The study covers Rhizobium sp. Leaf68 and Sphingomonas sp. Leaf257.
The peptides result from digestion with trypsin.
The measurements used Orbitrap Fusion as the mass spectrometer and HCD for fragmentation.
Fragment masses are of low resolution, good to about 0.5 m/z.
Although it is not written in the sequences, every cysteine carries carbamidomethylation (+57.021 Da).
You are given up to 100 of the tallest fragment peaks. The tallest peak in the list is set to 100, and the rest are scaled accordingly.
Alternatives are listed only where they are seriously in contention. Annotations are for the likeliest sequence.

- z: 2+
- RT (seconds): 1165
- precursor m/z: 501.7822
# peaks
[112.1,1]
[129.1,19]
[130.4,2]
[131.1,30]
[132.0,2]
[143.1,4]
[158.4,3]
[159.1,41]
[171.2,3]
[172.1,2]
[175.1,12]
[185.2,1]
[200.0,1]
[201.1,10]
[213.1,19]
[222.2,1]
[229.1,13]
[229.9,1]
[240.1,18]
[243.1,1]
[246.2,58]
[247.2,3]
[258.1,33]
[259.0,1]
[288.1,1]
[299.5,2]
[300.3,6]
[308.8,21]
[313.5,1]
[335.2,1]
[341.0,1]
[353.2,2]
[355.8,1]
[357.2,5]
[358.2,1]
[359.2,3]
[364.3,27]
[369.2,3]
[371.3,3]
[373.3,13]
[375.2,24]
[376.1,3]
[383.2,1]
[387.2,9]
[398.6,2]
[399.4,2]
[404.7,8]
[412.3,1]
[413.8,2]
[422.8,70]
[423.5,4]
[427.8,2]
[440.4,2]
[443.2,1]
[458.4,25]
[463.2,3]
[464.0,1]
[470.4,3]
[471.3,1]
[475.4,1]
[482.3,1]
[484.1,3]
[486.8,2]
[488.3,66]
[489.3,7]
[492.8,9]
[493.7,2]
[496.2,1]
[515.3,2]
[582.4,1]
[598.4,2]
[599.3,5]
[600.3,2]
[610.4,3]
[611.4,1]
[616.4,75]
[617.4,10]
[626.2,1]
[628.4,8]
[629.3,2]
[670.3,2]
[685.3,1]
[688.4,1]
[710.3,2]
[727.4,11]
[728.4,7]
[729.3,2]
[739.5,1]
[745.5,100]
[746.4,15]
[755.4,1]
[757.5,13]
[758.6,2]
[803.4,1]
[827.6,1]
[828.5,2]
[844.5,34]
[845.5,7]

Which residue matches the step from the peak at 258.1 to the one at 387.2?
The spacing comes out at 129.1. That corresponds to glutamate (E), residue mass 129.0.

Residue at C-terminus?
Arginine, symbol R.

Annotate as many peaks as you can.
y1+ at 175.1, y2+ at 246.2, y3+ at 375.2, y4+ at 488.3, y5+ at 616.4, y5++ at 308.8, y6+ at 745.5, y6++ at 373.3, y7+ at 844.5, y7++ at 422.8, y8++ at 458.4, b2+ at 159.1, b3+ at 258.1, b4+ at 387.2, b6+ at 628.4, b7+ at 757.5, y2-NH3+ at 229.1, y3-H2O+ at 357.2, y5-NH3+ at 599.3, y6-H2O+ at 727.4, y6-H2O++ at 364.3, b3-H2O+ at 240.1, b4-H2O+ at 369.2, b6-H2O+ at 610.4, a2+ at 131.1, a4+ at 359.2, precursor-H2O++ at 492.8, y3+ isotope at 376.1, y4+ isotope at 489.3, y5-NH3+ isotope at 600.3, y5+ isotope at 617.4, b6+ isotope at 629.3, y6+ isotope at 746.4, b7+ isotope at 758.6, y7+ isotope at 845.5

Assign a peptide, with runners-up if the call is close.
  SAVEKLEAR, probability 99%

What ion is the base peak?
m/z 745.5 is labelled y6+, which refers to the last 6 residues (EKLEAR), charge 1+.

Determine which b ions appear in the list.
b2, b3, b4, b6 and b7.

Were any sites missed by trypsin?
Number missed: 1, directly after K5.